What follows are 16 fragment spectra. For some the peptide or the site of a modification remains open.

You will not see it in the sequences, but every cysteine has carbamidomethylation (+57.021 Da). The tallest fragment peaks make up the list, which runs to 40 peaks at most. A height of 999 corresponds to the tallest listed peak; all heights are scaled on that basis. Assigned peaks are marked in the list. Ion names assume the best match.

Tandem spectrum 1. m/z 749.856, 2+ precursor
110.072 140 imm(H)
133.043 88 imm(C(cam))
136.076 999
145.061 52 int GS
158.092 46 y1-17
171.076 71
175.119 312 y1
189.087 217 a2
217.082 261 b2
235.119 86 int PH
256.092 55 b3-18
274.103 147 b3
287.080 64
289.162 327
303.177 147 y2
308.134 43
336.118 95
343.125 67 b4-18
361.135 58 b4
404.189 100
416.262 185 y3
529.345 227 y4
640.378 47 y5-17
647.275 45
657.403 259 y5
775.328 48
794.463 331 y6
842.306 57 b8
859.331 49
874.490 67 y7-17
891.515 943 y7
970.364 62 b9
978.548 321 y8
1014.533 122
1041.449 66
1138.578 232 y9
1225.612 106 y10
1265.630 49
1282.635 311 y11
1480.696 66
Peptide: SEGSCSPHQLLQR (0.99)
Modified residues: only the fixed ones
Elemental formula: C60H99N21O22S
Calculated monoisotopic mass: 1497.6994 Da
Explained intensity: 69%
Order taken from the database: S1-E2

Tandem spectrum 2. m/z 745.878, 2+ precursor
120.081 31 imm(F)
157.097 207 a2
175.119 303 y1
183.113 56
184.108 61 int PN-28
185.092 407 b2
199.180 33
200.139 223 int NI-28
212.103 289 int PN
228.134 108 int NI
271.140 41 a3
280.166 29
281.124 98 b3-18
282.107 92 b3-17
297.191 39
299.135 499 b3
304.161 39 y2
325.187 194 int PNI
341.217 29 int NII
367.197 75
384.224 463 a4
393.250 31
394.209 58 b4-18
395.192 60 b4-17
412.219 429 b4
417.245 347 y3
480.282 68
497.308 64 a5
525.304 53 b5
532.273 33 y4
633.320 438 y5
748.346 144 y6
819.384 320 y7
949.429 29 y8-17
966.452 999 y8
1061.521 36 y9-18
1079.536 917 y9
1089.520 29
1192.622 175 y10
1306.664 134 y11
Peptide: SPNIIFADTDLER (0.99)
Modified residues: none
Elemental formula: C65H103N17O23
Calculated monoisotopic mass: 1489.7413 Da
Explained intensity: 95%
Species: Spodoptera frugiperda
Order taken from the database: S1-P2

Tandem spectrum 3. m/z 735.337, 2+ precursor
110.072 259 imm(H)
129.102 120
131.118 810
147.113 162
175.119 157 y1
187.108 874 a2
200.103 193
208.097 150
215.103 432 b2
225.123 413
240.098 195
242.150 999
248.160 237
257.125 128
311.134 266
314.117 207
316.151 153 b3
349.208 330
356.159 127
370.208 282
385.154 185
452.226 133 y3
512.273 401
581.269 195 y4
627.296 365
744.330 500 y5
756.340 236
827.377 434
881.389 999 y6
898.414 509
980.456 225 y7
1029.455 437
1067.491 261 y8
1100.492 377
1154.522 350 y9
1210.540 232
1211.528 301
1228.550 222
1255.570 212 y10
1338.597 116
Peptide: DVTSSVHYENYR (0.99)
Modified residues: none
Elemental formula: C63H92N18O23
Calculated monoisotopic mass: 1468.6583 Da
Explained intensity: 36%
Order taken from the database: D1-V2, N10-Y11

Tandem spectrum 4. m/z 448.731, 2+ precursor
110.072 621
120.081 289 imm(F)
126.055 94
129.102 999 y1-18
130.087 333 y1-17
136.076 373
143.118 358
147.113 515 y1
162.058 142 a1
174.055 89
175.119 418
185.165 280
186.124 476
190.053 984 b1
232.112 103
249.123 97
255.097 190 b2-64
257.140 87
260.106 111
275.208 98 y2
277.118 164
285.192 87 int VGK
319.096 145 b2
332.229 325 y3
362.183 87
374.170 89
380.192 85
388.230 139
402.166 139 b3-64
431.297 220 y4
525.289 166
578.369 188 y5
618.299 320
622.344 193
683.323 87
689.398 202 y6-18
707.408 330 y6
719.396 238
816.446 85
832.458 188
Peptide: (ac)-M(ox)EFVGKK (0.99)
Modified residues: acetylation on the N-terminus and oxidation on M1
Elemental formula: C40H65N9O12S
Calculated monoisotopic mass: 895.4473 Da
Explained intensity: 51%
Species: Spodoptera frugiperda
Order taken from the database: none

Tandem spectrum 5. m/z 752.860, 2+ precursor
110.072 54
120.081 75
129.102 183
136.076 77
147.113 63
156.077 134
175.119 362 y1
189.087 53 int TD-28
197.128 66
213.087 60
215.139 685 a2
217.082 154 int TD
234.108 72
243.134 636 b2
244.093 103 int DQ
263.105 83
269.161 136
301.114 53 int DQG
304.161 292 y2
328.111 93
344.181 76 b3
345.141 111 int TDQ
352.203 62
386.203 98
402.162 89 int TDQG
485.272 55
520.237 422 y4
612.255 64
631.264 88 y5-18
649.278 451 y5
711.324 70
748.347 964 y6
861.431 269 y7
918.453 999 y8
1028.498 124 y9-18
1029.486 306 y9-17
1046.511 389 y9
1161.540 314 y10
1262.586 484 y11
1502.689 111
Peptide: LETDQGIVESEER (0.99)
Modified residues: none
Elemental formula: C61H101N17O27
Calculated monoisotopic mass: 1503.7053 Da
Explained intensity: 83%
Order taken from the database: L1-E2, S10-E11

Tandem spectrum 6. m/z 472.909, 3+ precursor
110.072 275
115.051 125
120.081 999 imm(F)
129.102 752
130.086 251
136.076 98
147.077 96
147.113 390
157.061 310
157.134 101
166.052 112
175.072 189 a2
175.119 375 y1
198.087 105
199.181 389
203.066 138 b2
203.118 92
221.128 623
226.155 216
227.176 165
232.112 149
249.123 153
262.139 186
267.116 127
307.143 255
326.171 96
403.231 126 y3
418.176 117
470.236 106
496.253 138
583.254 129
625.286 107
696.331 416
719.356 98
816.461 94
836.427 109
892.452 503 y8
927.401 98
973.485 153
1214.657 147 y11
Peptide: SDPPKPASSFLDR (0.90)
Modified residues: none
Elemental formula: C62H97N17O21
Calculated monoisotopic mass: 1415.7045 Da
Explained intensity: 27%
Order taken from the database: S1-D2, P3-K5, P6-F10, L11-D12

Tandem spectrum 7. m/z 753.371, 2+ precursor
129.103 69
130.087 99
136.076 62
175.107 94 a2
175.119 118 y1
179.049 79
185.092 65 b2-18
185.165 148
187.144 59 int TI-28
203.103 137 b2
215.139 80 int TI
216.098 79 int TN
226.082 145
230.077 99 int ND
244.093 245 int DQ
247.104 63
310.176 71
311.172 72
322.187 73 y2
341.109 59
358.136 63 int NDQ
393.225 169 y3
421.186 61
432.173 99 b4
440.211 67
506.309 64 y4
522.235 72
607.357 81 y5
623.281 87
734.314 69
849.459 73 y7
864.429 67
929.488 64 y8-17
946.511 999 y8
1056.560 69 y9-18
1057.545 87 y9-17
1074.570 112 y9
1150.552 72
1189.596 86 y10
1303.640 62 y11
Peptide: TTNDQPNQTIAFR (0.99)
Modified residues: none
Elemental formula: C63H100N20O23
Calculated monoisotopic mass: 1504.7270 Da
Explained intensity: 69%
Order taken from the database: N7-Q8

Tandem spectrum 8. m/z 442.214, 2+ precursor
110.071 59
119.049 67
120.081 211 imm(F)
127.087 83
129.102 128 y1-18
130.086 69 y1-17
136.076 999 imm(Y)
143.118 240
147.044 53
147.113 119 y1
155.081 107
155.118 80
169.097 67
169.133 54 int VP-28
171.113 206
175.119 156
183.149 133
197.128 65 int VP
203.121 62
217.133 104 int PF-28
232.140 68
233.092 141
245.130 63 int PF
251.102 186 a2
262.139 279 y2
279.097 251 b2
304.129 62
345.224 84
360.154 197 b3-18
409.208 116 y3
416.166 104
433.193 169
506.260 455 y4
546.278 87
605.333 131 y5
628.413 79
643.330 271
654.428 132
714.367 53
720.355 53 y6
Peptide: YDVPFDK (0.99)
Modified residues: none
Elemental formula: C42H58N8O13
Calculated monoisotopic mass: 882.4123 Da
Explained intensity: 58%
Order taken from the database: none

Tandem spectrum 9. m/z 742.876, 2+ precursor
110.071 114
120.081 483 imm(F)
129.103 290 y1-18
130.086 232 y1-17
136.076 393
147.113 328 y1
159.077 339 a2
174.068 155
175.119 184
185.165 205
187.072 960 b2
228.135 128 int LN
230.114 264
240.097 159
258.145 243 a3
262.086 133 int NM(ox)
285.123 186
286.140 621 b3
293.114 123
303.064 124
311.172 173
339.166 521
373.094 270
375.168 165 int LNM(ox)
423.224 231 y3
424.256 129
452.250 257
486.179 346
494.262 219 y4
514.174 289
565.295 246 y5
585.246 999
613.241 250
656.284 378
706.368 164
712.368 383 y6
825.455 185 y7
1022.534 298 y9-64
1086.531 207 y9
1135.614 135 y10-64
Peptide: DAVLNM(ox)LFAAFEK (0.99)
Modified residues: oxidation on M6
Elemental formula: C68H105N15O20S
Calculated monoisotopic mass: 1483.7381 Da
Explained intensity: 51%
Species: Spodoptera frugiperda
Order taken from the database: D1-A2, N5-M6, F11-E12

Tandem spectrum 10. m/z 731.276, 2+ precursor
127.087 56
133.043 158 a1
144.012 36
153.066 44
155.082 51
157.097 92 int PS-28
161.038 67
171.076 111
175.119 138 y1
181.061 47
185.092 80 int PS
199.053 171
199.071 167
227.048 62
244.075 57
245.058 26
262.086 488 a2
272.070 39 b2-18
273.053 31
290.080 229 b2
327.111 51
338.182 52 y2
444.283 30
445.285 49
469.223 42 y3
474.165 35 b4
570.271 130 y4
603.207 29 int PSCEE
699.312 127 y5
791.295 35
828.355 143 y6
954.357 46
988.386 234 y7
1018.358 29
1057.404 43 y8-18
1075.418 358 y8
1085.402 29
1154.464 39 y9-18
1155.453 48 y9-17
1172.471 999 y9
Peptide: CEPSCEETMYR (0.99)
Modified residues: only the fixed ones
Elemental formula: C57H88N16O23S3
Calculated monoisotopic mass: 1460.5370 Da
Explained intensity: 75%
Species: Spodoptera frugiperda
Order taken from the database: C1-E2

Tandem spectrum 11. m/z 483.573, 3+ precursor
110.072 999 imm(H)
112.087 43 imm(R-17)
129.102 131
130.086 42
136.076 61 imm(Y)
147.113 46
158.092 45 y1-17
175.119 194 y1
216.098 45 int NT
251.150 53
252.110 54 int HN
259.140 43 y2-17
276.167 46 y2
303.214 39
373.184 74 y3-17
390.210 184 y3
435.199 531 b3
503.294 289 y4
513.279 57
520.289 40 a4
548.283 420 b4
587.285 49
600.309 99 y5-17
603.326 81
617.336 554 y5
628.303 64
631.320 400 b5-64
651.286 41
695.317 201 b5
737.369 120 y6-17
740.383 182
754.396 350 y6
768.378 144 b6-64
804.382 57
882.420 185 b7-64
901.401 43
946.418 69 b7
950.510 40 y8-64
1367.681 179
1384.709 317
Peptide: RYDLM(ox)HNINTR (0.99)
Modified residues: oxidation on M5
Elemental formula: C60H97N21O19S
Calculated monoisotopic mass: 1447.6990 Da
Explained intensity: 79%
Order taken from the database: R1-D3

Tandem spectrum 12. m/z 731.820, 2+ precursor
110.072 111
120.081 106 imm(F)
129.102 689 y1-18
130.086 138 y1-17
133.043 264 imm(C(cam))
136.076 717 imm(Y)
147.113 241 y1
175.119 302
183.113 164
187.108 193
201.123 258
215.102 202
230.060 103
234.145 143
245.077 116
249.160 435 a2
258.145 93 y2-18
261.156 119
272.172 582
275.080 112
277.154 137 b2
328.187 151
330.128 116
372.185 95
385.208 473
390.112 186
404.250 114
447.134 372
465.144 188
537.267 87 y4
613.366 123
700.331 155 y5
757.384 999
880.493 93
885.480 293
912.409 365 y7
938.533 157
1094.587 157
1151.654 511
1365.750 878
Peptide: YLCNPDYNFEK (0.99)
Modified residues: only the fixed ones
Elemental formula: C66H91N15O21S
Calculated monoisotopic mass: 1461.6235 Da
Explained intensity: 32%
Order taken from the database: Y1-L2, C3-N4, P5-D6, N8-E10

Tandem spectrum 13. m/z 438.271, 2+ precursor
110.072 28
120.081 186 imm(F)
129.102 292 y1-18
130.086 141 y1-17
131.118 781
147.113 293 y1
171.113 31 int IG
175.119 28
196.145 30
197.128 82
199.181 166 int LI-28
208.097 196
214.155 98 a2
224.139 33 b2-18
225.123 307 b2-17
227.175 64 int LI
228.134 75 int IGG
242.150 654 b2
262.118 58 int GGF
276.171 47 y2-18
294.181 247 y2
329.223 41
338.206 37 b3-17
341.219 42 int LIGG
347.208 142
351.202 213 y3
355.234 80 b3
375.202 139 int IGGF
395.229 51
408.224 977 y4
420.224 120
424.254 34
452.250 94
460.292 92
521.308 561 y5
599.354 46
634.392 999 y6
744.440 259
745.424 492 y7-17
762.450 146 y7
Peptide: LQLIGGFK (0.99)
Modified residues: none
Elemental formula: C42H70N10O10
Calculated monoisotopic mass: 874.5276 Da
Explained intensity: 76%
Order taken from the database: none

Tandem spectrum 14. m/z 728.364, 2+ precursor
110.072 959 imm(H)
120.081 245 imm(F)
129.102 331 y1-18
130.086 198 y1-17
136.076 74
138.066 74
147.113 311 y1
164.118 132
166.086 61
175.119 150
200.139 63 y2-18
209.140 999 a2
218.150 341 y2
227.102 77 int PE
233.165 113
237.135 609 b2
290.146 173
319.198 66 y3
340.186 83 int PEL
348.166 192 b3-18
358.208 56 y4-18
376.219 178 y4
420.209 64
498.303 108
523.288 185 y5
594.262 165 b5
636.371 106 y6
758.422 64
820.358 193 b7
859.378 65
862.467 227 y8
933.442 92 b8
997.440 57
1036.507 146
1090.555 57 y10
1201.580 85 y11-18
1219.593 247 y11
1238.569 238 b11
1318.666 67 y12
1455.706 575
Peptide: HVENNPELFGTAK (0.99)
Modified residues: none
Elemental formula: C64H98N18O21
Calculated monoisotopic mass: 1454.7154 Da
Explained intensity: 77%
Order taken from the database: P6-E7

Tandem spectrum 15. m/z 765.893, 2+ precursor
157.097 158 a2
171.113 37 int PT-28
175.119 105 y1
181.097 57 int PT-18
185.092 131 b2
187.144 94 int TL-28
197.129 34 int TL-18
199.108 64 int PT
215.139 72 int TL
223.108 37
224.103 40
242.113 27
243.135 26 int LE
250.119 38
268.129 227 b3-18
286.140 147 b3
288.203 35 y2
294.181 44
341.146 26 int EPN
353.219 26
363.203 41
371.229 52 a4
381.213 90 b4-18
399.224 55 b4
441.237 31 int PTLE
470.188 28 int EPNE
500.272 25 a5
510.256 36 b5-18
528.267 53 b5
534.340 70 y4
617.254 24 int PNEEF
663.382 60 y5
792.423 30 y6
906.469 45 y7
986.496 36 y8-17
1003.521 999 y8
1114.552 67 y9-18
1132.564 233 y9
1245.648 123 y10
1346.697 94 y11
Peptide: SPTLEPNEEFVLR (0.99)
Modified residues: none
Elemental formula: C68H107N17O23
Calculated monoisotopic mass: 1529.7726 Da
Explained intensity: 93%
Order taken from the database: S1-P2, F10-V11

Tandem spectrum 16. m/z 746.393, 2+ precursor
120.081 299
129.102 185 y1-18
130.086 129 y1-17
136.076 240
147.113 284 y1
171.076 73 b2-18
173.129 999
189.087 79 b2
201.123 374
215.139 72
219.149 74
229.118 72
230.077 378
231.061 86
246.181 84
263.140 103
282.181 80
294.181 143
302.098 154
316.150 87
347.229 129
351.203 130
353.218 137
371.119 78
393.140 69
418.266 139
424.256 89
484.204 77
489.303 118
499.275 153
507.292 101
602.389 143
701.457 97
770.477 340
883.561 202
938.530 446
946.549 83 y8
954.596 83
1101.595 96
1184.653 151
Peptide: STEDILELLTTEK (0.80)

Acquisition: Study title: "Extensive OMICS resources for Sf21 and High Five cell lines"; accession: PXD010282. The study's record names Spodoptera frugiperda and Trichoplusia ni. Digestion was done with trypsin. Processing: isotope clusters collapsed and converted to charge 1; other peaks left as measured.